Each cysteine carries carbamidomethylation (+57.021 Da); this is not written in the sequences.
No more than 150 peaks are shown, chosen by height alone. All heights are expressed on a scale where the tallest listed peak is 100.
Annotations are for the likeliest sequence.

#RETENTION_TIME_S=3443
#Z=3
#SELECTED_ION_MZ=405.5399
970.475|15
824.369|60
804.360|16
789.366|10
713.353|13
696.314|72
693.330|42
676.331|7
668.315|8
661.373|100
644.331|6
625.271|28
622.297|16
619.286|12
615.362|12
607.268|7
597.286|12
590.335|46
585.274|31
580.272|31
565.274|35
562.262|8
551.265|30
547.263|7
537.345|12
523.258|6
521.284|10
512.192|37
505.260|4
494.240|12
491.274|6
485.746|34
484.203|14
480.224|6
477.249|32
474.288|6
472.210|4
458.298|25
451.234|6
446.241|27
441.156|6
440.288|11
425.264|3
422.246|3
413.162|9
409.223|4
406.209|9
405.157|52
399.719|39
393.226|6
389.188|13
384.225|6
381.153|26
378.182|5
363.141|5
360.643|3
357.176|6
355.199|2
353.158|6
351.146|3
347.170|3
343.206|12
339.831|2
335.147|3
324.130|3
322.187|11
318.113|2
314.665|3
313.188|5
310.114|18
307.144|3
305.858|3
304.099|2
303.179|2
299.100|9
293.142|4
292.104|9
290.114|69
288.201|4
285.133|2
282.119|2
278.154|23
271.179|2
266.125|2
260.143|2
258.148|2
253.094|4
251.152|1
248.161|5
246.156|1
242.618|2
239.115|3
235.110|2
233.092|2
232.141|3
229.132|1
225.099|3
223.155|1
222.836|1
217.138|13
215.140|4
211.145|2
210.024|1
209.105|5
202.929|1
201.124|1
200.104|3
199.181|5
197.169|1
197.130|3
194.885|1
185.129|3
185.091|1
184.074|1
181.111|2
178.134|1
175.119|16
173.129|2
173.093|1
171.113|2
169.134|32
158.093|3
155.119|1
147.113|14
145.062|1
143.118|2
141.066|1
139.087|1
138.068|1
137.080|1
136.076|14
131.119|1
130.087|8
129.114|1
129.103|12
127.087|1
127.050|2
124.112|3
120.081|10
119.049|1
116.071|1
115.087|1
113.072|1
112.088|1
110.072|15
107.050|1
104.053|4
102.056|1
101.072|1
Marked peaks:
| m/z | ion |
|---|---|
| 101.072 | Q immonium |
| 104.053 | M immonium |
| 110.072 | H immonium |
| 129.103 | y1-H2O |
| 130.087 | y1-NH3 |
| 147.113 | y1 |
| 217.138 | a2 |
| 260.143 | y2-H2O |
| 278.154 | y2 |
| 304.099 | internal-MGD |
| 310.114 | internal-GDH |
| 313.188 | internal-LAQ |
| 322.187 | internal-HAL |
| 324.130 | internal-DHA |
| 381.153 | internal-GDHA |
| 384.225 | internal-ALAQ |
| 389.188 | y3-NH3 |
| 393.226 | internal-HALA |
| 399.719 | y7^2+ |
| 441.156 | internal-MGDH |
| 477.249 | y4 |
| 485.746 | y9^2+ |
| 551.265 | y10^2+ |
| 590.335 | y5 |
| 597.286 | a6 |
| 607.268 | b6-H2O |
| 625.271 | b6 |
| 661.373 | y6 |
| 970.475 | y9 |
Interpretation: LMGDHALAQMK 0.99
Cleavages seen: 8 of 10
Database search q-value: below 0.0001
From protein: DnaK family protein (BN1205_070540, B9QLT2)
Protein positions: 47-57
Organism: Toxoplasma gondii
Precursor neutral mass: 1213.598 Da
Order not shown by the fragments: G3-D4, A8-Q9

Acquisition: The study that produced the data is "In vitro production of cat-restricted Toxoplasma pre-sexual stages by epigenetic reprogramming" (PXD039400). The study's record names Homo sapiens and Toxoplasma gondii RH. Sample conditions: strain: RH AP2XII-1 mAID / AP2XI-2 mAID; material: infected human foreskin fibroblast cells; genotype: AP2XII-1 and AP2XI-2 conditional double knockdown (auxin-inducible degron); treatment: indole-3-acetic acid (AP2 depletion); time: 48 h; medium: DMEM with 10% fetal bovine serum. enzyme=trypsin. Mass spectrometer used: Q Exactive HF.